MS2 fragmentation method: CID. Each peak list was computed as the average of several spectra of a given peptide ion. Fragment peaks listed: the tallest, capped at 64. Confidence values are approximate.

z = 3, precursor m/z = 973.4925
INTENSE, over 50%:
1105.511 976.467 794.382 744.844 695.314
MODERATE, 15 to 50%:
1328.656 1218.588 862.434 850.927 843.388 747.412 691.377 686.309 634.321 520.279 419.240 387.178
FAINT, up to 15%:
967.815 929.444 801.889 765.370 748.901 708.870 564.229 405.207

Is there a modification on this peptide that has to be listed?
No, nothing to report.

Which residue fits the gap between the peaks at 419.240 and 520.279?
The two peaks differ by 101.039; this matches threonine (T), residue mass 101.048.

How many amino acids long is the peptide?
26 residues.

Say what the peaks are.
- 419.24: y3
- 520.28: y4
- 634.32: y5
- 747.41: y6
- 862.43: y7
- 976.47: y8
- 1105.51: y9
- 1218.59: y10
- 387.18: b4
- 929.44: b9
- 695.31: b13(2+)
- 744.84: b14(2+)
- 794.38: b15(2+)
- 850.93: b16(2+)
- 1328.66: b24(2+)
- 686.31: b13-H2O(2+)
- 967.82: precursor-NH3(3+)

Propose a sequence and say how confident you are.
TIGDIGDKETETEVVLIENDINTRPF - 0.99

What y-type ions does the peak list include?
y3, y4, y5, y6, y7, y8, y9 and y10.

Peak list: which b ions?
b4, b9, b13, b14, b15, b16 and b24.